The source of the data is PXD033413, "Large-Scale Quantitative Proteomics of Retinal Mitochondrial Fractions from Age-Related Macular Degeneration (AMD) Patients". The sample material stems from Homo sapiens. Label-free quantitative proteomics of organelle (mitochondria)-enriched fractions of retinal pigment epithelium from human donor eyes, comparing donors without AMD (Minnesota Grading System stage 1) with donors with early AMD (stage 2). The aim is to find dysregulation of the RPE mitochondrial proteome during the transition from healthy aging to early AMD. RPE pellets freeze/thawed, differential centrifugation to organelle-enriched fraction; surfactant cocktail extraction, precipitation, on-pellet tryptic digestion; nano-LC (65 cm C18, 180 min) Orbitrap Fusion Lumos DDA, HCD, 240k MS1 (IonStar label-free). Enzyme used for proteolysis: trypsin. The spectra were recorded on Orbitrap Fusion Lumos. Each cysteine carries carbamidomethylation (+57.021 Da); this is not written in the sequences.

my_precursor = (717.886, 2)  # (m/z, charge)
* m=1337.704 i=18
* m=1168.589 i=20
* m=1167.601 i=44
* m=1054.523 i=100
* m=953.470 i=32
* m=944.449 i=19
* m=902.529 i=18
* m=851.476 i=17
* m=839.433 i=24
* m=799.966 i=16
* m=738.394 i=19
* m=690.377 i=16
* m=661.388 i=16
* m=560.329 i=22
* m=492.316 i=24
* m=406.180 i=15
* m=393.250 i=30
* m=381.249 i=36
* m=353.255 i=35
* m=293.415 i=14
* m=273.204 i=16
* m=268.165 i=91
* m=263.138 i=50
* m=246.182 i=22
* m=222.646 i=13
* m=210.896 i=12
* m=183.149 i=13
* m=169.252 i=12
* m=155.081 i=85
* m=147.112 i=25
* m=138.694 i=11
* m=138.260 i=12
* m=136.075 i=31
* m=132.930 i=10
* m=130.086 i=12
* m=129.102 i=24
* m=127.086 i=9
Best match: PGLLTNTMDVFVK
Match confidence: very high
Not ruled out: none close
Chemical formula: C65H107N15O19S
Monoisotopic mass: 1433.7588 Da
Backbone bonds with an ion: 11 of 12
Protein: DNA-dependent protein kinase catalytic subunit (PRKDC, P78527)
Position in protein: 3995-4007
Protein's organism: Homo sapiens
Specificity: one end was not made by the enzyme
Order not fixed by the main ion series: M8-D9
Peaks accounted for: {"y1": 147.11, "y2": 246.18, "y3": 393.25, "y4": 492.32, "y6": 738.39, "y7": 839.43, "y8": 953.47, "y9": 1054.52, "y10": 1167.60, "y12": 1337.70, "b2": 155.08, "b3": 268.17, "b4": 381.25, "y1-H2O": 129.10, "y1-NH3": 130.09, "a2": 127.09, "a4": 353.26}